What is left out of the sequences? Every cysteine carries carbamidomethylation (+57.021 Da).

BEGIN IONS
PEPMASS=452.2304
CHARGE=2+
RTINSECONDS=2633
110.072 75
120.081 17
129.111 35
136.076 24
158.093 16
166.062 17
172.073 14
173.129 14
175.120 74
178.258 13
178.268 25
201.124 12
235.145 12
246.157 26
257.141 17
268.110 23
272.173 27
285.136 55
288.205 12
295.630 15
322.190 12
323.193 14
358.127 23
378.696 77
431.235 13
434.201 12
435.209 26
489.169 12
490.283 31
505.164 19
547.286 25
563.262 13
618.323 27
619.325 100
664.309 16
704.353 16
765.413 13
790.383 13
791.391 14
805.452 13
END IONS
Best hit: FHEMIAR
Est. probability: 99%
Mods: none
Chemical formula: C40H62N12O10S
Calculated monoisotopic mass: 902.4433 Da
Precursor mass error: +3.3 ppm
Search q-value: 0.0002
Measured neutral mass: 902.446 Da
Order not shown by the fragments: M4-I5
Explained peaks: 110.072 = imm(H); 120.081 = imm(F); 158.093 = y1-NH3; 175.120 = y1; 246.157 = y2; 257.141 = a2; 285.136 = b2; 378.696 = y6++; 490.283 = y4; 619.325 = y5

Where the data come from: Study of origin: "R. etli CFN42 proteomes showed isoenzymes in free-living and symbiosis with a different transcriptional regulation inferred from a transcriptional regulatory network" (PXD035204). In terms of species, the sample is from Rhizobium etli CFN 42. Conditions of this sample: strain: CFN42; material: bacteroids from root nodules; setting: symbiosis with Phaseolus vulgaris; time: 18 days post-inoculation. Protease: trypsin. The peptide ions were fragmented by HCD; the mass spectrometer was LTQ.